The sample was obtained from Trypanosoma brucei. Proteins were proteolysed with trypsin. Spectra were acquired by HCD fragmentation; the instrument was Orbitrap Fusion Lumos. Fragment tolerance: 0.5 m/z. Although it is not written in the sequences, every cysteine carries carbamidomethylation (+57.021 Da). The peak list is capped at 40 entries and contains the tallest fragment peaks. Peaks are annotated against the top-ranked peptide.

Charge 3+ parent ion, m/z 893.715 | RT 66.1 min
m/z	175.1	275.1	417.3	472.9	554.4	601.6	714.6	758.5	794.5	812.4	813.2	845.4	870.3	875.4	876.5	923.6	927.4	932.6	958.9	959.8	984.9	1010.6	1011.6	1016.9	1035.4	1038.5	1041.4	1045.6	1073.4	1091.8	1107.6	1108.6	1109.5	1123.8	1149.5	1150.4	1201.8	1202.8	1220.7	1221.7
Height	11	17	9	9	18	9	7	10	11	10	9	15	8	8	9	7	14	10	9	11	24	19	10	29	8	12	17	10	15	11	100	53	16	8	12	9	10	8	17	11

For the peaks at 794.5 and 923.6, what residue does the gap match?
The two peaks differ by 129.1; this matches glutamate (E), residue mass 129.0.

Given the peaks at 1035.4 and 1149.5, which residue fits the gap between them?
The step is 114.1; asparagine (N) has residue mass 114.0 and matches it.

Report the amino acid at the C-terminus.
R, that is, arginine.

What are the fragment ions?
1107.6: y9; 1108.6: y9 isotope; 984.9: b16-H2O++; 1010.6: y8; 554.4: y9++; 275.1: b2; 1220.7: y10; 1149.5: b9; 794.5: y6; 1221.7: y10 isotope; 175.1: y1; 1011.6: y8 isotope; 417.3: y3; 1150.4: b9 isotope; 1035.4: b8; 923.6: y7

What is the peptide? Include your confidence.
NCPEDCCVNYFLPSETFELER
Chance of being right: 99%

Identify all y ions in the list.
y1, y3, y6, y7, y8, y9 and y10.

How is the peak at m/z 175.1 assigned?
The peak at m/z 175.1 is y1: the last residue (R), charge 1+.

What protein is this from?
Uncharacterized protein (Tb11.47.0020, Q387C3), residues 347 to 367.

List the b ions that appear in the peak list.
b2, b8 and b9.